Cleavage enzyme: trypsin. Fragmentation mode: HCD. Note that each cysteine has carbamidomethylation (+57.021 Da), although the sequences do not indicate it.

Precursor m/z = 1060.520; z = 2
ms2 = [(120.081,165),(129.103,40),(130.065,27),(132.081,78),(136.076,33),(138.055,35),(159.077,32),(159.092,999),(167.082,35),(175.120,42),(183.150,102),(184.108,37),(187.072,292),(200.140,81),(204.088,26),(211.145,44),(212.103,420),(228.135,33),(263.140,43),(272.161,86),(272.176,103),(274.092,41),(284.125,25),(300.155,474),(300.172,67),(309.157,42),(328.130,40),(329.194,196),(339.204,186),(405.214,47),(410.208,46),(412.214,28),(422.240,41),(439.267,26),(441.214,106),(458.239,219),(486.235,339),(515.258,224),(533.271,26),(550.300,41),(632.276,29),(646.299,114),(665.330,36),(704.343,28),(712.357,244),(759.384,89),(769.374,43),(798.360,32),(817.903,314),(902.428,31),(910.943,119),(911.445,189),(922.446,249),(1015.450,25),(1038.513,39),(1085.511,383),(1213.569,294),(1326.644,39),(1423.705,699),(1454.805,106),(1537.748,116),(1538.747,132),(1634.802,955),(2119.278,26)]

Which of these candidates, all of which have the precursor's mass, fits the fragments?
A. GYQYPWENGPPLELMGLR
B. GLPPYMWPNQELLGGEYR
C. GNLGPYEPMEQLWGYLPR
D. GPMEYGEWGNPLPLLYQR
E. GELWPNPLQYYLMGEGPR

E. b and y ion matches: 1 for A, 1 for B, 2 for C, 1 for D and 20 for E.

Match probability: 0.99
Explained peaks:
136.076 imm Y
159.077 a2
159.092 imm W
175.120 y1
183.150 int. PL-CO
184.108 int. PN-CO
187.072 b2
211.145 int. PL
212.103 int. PN
272.161 a3
272.176 int. LW-CO
284.125 int. EGP
300.155 b3
300.172 int. LW
309.157 int. PNP
329.194 y3
339.204 int. PLQ
405.214 int. LQY
422.240 int. PNPL
441.214 y4-NH3
458.239 y4
486.235 b4
515.258 y5
550.300 int. PNPLQ
646.299 y6
665.330 int. PLQYY
712.357 y12²⁺
759.384 y7
769.374 y13²⁺
817.903 y14²⁺
902.428 y15-NH3²⁺
910.943 y15²⁺
911.445 y15²⁺ 13C
922.446 y8
1085.511 y9
1213.569 y10
1326.644 y11
1423.705 y12
1537.748 y13
1538.747 y13 13C
1634.802 y14